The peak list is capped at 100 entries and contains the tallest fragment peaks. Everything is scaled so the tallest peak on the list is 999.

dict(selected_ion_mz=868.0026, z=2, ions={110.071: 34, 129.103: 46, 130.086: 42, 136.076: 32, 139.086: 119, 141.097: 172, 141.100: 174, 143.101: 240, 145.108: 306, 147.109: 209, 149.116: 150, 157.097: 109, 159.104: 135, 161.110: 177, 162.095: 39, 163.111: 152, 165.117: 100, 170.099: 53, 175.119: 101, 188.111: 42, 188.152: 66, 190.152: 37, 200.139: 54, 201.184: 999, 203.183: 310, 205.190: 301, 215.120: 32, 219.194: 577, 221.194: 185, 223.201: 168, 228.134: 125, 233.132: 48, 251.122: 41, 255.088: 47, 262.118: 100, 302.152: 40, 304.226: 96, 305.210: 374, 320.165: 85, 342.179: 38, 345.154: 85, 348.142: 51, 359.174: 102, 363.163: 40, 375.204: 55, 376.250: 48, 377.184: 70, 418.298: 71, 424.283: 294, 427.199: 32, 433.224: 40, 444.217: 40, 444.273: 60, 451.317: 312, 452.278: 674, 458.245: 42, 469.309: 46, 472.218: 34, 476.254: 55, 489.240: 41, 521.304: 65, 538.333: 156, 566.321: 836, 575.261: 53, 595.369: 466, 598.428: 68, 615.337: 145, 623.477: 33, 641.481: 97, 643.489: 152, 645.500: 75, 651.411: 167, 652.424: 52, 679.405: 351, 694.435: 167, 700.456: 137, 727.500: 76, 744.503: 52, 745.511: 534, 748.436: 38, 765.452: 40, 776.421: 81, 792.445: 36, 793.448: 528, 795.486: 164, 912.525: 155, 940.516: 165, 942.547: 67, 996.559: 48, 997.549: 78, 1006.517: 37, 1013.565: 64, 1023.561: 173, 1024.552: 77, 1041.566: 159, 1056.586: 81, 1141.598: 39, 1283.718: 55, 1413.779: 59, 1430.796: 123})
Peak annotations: cleaved tag 305.210; internal NFT-H2O 345.154; internal NFT 363.163; internal LNF 375.204; a(1) 424.283; y(1) 451.317; b(1) 452.278; internal NLNF 489.240; a(2) 538.333; b(2) 566.321; y(3) 595.369; a(3) 651.411; b(3) 679.405; y(4) 694.435; a(4) 765.452; b(4)-NH3 776.421; b(4) 793.448; y(5) 795.486; a(5) 912.525; b(5) 940.516; y(6) 942.547; a(6) 1013.565; b(6)-H2O 1023.561; b(6) 1041.566; y(7) 1056.586; y(9) 1283.718
Putative IDs:
#1 [+304.2054]-FNLNFTVGSK[+304.2054] (99%)
PTMs: an iTRAQ 8-plex tag on the N-terminus and an iTRAQ 8-plex tag on K10; Chemical formula: C66[13C]14H127N19[15N]2O21; Calculated mass: 1733.9926 Da; Precursor mass error: -1.1 ppm; Explained intensity: 40%; Taxon: Phaeodactylum tricornutum; Measured neutral mass: 1733.991 Da

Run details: The analysed material came from Phaeodactylum tricornutum. The sample: material: cells. Enzyme used for proteolysis: trypsin. Which instrument? LTQ Orbitrap Velos.